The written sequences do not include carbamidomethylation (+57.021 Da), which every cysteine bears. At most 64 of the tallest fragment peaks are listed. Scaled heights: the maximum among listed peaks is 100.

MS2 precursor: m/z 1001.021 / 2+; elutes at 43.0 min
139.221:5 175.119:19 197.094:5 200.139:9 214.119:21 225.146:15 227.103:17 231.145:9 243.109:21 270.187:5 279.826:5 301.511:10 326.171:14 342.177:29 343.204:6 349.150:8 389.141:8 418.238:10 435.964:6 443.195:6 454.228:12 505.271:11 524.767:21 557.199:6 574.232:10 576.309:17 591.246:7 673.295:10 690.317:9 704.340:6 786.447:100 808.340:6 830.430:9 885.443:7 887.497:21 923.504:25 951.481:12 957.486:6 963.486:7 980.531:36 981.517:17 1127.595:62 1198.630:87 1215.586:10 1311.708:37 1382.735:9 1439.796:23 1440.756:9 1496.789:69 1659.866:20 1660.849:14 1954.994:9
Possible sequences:
1. VNQYGGAIAFGHPLASSGVR (99%)
Modified residues: none
Elemental formula: C89H137N27O26
Share of listed intensity explained: 65%
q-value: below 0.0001
Precursor neutral mass: 2000.027 Da
Order taken from the database: Y4-G5, P13-L14, S17-V19
Assigned peaks: 175.12 is y1, 197.09 is b2-NH3, 214.12 is b2, 243.11 is internal NQ, 342.18 is b3, 349.15 is internal QYG, 418.24 is y4, 505.27 is y5, 576.31 is y6, 673.30 is b7-NH3, 690.32 is b7, 786.45 is y8, 830.43 is y17 2+, 885.44 is y18-H2O 2+, 923.50 is y9, 951.48 is y19 2+, 963.49 is y10-NH3, 980.53 is y10, 1127.60 is y11, 1198.63 is y12, 1215.59 is b12, 1311.71 is y13, 1382.74 is y14, 1439.80 is y15, 1659.87 is y17

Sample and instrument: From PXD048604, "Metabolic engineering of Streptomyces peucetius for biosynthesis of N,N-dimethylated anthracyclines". Derived from Streptomyces peucetius subsp. caesius. The digest was prepared with trypsin. The fragmentation method was HCD, and the measurements were made on Q Exactive HF.